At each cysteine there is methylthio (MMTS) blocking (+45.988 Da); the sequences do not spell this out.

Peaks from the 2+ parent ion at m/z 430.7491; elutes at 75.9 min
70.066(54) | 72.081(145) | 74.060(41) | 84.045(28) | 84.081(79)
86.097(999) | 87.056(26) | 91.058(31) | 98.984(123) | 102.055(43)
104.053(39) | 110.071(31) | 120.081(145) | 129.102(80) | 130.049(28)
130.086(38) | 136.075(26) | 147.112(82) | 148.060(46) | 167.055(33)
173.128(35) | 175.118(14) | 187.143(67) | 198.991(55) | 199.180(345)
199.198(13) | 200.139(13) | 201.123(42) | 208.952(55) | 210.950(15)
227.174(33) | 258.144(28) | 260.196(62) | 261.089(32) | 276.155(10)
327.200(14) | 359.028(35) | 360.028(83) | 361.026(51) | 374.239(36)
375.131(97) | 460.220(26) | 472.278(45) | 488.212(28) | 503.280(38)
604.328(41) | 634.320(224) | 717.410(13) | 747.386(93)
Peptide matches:
1. LIMENLK [60%]
2. LLMENIK [35%]
The I/L forms fit the peaks equally well.
Measured neutral mass: 859.484 Da
Explained peaks for the first candidate:
70.066(54) (n/a) | 72.081(145) (n/a) | 74.060(41) (n/a) | 84.045(28) (imm(E-H2O)) | 84.081(79) (imm(K-NH3))
86.097(999) (imm(L/I)) | 87.056(26) (imm(N)) | 91.058(31) (n/a) | 98.984(123) (n/a) | 102.055(43) (imm(E))
104.053(39) (imm(M)) | 110.071(31) (n/a) | 120.081(145) (n/a) | 129.102(80) (y1-H2O) | 130.049(28) (n/a)
130.086(38) (y1-NH3) | 136.075(26) (n/a) | 147.112(82) (y1) | 148.060(46) (n/a) | 167.055(33) (n/a)
173.128(35) (n/a) | 175.118(14) (n/a) | 187.143(67) (n/a) | 198.991(55) (n/a) | 199.180(345) (a2)
199.198(13) (n/a) | 200.139(13) (n/a) | 201.123(42) (n/a) | 208.952(55) (n/a) | 210.950(15) (n/a)
227.174(33) (b2) | 258.144(28) (n/a) | 260.196(62) (y2) | 261.089(32) (int. ME) | 276.155(10) (n/a)
327.200(14) (n/a) | 359.028(35) (n/a) | 360.028(83) (n/a) | 361.026(51) (n/a) | 374.239(36) (y3)
375.131(97) (int. MEN) | 460.220(26) (n/a) | 472.278(45) (n/a) | 488.212(28) (int. IMEN) | 503.280(38) (y4)
604.328(41) (n/a) | 634.320(224) (y5) | 717.410(13) (n/a) | 747.386(93) (n/a)

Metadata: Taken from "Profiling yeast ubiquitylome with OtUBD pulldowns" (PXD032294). Source species: Saccharomyces cerevisiae. The sample: material: whole cell lysate, affinity pulldown eluate; medium: YPD; time: mid-exponential phase. Digestion was done with trypsin. Instrument | Q Exactive.